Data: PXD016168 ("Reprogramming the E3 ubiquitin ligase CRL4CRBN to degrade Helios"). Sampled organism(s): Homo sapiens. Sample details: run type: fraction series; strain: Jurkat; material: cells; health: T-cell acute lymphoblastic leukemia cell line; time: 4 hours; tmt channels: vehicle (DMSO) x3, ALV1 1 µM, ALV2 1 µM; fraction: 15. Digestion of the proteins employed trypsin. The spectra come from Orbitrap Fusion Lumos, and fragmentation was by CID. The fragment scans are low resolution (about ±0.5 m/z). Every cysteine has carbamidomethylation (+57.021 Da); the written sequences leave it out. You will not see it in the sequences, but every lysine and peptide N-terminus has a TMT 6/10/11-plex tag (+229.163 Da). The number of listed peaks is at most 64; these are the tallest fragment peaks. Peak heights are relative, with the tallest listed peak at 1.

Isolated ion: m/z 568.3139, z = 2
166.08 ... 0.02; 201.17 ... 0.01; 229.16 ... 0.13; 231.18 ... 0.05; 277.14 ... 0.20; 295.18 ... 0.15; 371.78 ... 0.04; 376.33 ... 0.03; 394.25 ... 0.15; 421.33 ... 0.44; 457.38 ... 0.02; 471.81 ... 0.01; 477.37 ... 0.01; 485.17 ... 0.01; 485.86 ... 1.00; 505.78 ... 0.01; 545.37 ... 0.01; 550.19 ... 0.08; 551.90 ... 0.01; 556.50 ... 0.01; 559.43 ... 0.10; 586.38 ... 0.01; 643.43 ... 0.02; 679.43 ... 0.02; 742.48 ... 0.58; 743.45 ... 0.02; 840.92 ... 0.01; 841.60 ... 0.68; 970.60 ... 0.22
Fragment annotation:
- y1, 166.08
- y2-H2O, 277.14
- y2, 295.18
- y3-H2O, 376.33
- y3, 394.25
- b2, 457.38
- y5, 550.19
- prec-H2O²⁺, 559.43
- b3, 586.38
- b4, 643.43
- b5, 742.48
- b5 iso1, 743.45
- b6, 841.60
- b7, 970.60
Potential peptides:
1. LNEGVVEF (prob. 99%)
Mods: only the fixed ones | Elemental formula: C49[13C]4H83N10[15N]O16 | Calculated monoisotopic mass: 1134.6124 Da | Bonds covered: 6 of 7 | Source protein: Serine/arginine-rich splicing factor 5 (SRSF5, Q13243) | Location: 144-151 | Precursor neutral mass: 1134.613 Da | Specificity: one end was not made by the enzyme | Residues the ladder does not order: L1-N2